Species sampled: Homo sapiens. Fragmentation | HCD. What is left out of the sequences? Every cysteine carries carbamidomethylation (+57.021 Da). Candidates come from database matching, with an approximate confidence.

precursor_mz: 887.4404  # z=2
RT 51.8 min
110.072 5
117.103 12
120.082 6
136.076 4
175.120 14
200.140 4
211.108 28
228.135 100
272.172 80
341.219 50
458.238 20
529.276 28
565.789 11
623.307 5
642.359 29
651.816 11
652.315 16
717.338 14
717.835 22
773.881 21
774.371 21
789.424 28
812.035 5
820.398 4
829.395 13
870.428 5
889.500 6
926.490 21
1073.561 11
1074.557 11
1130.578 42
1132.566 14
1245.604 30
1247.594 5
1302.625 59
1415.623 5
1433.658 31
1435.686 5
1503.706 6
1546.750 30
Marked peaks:
b2	228.135
y2	272.172
y12	1302.625
b3	341.219
y10	1130.578
y13	1433.658
b11	1245.604
y14	1546.750
y6	642.359
y7	789.424
b2-NH3	211.108
b5	529.276
y13²⁺ 13C	717.835
y14²⁺	773.881
y8	926.490
y4	458.238
y12²⁺ 13C	652.315
y1	175.120
y13²⁺	717.338
y15-NH3²⁺	829.395
y10²⁺	565.789
y9 13C	1074.557
y12²⁺	651.816
y9	1073.561
imm. F	120.082
imm. H	110.072
b11²⁺	623.307
a2	200.140
ID: VQLMGN(deam)GFHFLAGEPR
Confidence: very strong, 99%
Mods: deamidation on N6
Molecular formula: C80H120N22O22S
Calculated mass: 1772.8668 Da
Explained intensity: 89%
Protein's organism: Homo sapiens